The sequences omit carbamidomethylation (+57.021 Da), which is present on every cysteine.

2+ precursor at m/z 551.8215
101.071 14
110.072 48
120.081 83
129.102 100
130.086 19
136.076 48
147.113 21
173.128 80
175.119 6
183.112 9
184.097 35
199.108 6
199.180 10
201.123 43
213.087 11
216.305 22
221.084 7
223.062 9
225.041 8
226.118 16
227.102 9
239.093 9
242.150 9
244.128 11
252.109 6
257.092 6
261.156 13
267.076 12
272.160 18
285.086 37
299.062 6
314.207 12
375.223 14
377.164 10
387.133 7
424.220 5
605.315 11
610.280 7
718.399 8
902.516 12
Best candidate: TVALLTEK[+100.0160]K
Match confidence: very high, 99%
Not ruled out: none close
Molecular formula: C49H87N11O17
Calculated mass: 1101.6281 Da
Bond coverage: 6 of 8
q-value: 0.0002
Protein match: Mitochondrial inner membrane m-AAA protease component AFG3L2 (Afg3l2, Q8JZQ2)
Position in protein: 711-719
Species: Mus musculus
Observed mass: 1101.628 Da
Order taken from the database: T1-V2, T6-E7
What each peak is:
101.071 14 ?
110.072 48 ?
120.081 83 ?
129.102 100 y1-H2O
130.086 19 y1-NH3
136.076 48 ?
147.113 21 y1
173.128 80 a2
175.119 6 ?
183.112 9 b2-H2O
184.097 35 ?
199.108 6 ?
199.180 10 ?
201.123 43 b2
213.087 11 ?
216.305 22 ?
221.084 7 ?
223.062 9 ?
225.041 8 ?
226.118 16 ?
227.102 9 ?
239.093 9 ?
242.150 9 ?
244.128 11 ?
252.109 6 ?
257.092 6 ?
261.156 13 ?
267.076 12 ?
272.160 18 b3
285.086 37 ?
299.062 6 ?
314.207 12 ?
375.223 14 y2
377.164 10 ?
387.133 7 ?
424.220 5 ?
605.315 11 y4
610.280 7 ?
718.399 8 y5
902.516 12 y7

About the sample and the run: Species of origin: Mus musculus. The study asks how lysine succinylation of brain proteins changes after intracerebral hemorrhage in mice. Hemorrhage was induced by collagenase injection into the left striatum, with saline-injected sham controls. Brain tissue was taken 3 days later for label-free quantitative succinylproteomics, with three biological replicates per group. Brain tissue lysed in urea buffer with nicotinamide and trichostatin A, trypsin-digested, succinyllysine peptides enriched with antibody beads, C18 ZipTip desalting; EASY-nLC 1200 reverse-phase gradient, Q Exactive HF(-X) data-dependent HCD, label-free quantification. Protein cleavage by trypsin. MS instrument: Q Exactive HF | fragmentation: HCD.